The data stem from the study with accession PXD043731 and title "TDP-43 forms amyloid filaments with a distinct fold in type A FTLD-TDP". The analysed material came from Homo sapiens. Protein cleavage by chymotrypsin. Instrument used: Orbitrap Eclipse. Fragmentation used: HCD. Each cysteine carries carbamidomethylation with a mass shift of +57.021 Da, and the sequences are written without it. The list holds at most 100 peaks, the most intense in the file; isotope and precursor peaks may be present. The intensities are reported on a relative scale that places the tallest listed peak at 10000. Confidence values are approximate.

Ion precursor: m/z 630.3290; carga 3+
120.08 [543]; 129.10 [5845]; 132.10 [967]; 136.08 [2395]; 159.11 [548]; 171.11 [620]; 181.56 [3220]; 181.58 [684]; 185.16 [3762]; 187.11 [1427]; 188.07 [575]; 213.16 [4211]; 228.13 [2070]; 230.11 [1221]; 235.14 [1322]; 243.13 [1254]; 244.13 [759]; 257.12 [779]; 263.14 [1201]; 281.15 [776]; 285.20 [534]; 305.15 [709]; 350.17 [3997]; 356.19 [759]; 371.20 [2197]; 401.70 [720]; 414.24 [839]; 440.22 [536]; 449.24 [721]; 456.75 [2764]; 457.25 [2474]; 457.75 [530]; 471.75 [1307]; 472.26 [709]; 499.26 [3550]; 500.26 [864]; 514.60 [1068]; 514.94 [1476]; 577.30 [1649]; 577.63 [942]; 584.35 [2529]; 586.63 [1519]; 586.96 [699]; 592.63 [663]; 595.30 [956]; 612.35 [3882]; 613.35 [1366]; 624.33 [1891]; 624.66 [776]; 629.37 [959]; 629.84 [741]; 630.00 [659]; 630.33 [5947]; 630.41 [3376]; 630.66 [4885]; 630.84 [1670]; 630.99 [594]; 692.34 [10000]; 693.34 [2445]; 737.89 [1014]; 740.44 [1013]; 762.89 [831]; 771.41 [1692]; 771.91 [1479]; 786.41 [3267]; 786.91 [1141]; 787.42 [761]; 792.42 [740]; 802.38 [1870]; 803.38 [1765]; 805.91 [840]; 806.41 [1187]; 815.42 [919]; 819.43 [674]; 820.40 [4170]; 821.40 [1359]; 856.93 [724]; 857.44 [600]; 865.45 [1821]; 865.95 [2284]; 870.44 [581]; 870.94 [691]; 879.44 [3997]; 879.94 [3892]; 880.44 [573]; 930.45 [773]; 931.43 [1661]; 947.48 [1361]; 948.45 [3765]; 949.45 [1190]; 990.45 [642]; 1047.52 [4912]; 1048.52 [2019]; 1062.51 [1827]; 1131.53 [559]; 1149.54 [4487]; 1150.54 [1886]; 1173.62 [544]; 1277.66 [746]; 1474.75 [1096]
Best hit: RVDQLKSDQSRLDSEL
Probability correct: 0.99
Could also be: nothing close
Modified residues: none | Calculated monoisotopic mass: 1887.9650 Da | Precursor mass error: +0.1 ppm | Explained intensity: 35% | Bonds covered: 9 of 15 | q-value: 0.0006 | From protein: Keratin, type II cytoskeletal 1 (KRT1, P04264) | Organism: Homo sapiens | Observed mass: 1887.965 Da | Peptide ends: one end was not made by the enzyme | Order taken from the database: R1-D3, S10-D13, S14-E15
Peak labels: b2-NH3++ at 120.08, y1 at 132.10, y2-H2O at 243.13, b3 at 371.20, y7-NH3++ at 401.70, b7++ at 414.24, b8++ at 471.75, b8++ M+1 at 472.26, b4 at 499.26, a5 at 584.35, b5 at 612.35, b5 M+1 at 613.35, prec-H2O+++ at 624.33, prec-H2O+++ M+1 at 624.66, prec+++ at 630.33, prec+++ M+1 at 630.66, b6 at 740.44, b13-NH3++ at 762.89, b13++ at 771.41, b13++ M+1 at 771.91, b14-H2O++ at 805.91, b14-NH3++ at 806.41, y7 at 819.43, b15-H2O++ at 870.44, b15-NH3++ at 870.94, b15++ at 879.44, b15++ M+1 at 879.94, b15++ M+2 at 880.44, y8-NH3 at 930.45, y8 at 947.48, y9 at 1062.51, y10-H2O at 1131.53, y10 at 1149.54, y10 M+1 at 1150.54